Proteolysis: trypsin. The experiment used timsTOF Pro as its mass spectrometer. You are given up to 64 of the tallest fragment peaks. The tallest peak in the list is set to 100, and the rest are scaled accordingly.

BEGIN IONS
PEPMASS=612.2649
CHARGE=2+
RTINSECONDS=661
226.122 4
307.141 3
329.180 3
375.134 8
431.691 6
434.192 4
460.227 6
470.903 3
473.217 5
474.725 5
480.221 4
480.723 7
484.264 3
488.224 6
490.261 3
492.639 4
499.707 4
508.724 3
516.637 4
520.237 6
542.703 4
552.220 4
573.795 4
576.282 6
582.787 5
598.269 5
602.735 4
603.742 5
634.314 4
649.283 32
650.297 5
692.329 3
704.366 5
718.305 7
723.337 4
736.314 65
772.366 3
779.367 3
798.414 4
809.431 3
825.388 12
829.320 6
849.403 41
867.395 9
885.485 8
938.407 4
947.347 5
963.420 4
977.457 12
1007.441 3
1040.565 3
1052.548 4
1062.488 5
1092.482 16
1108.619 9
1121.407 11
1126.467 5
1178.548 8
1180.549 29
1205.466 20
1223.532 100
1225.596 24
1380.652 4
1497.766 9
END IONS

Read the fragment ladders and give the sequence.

The uncharged mass of the precursor at m/z 612.2649 (2+) is 1222.515 Da.

y ladder as read from the C-terminus, with water plus a proton (19.018) as the base:
y? 520.237: +501.219 = unidentified residues
y? 649.283: +129.046 = E
y? 736.314: +87.031 = S
y? 849.403: +113.089 = L/I
y? 977.457: +128.054 = Q
y? 1092.482: +115.025 = D
The whole peptide (MH+) lies 131.04 above the last y ion, matching M

We read the b series from the N-terminus, starting from a proton (1.007):
b? 375.134: +374.127 = unidentified residues
b? 488.224: +113.090 = L/I

These steps get as far as MDQLSE[501.219 Da], leaving the gaps open. Mass does not tell L from I, so L stands for either.

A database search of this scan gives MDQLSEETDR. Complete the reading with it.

- ETDR: calculated 501.218, observed 501.219
Peptide mass: 1222.514 Da (calculated).

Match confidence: 0.99
Peak labels: parent = 1223.532 | y6 = 736.314 | y7 = 849.403 | y5 = 649.283 | y9 = 1092.482 | y8 = 977.457 | b3 = 375.134 | y6-H2O = 718.305 | y8-NH3^2 = 480.723 | a4 = 460.227 | b4 = 488.224 | y4 = 520.237 | y8-H2O^2 = 480.221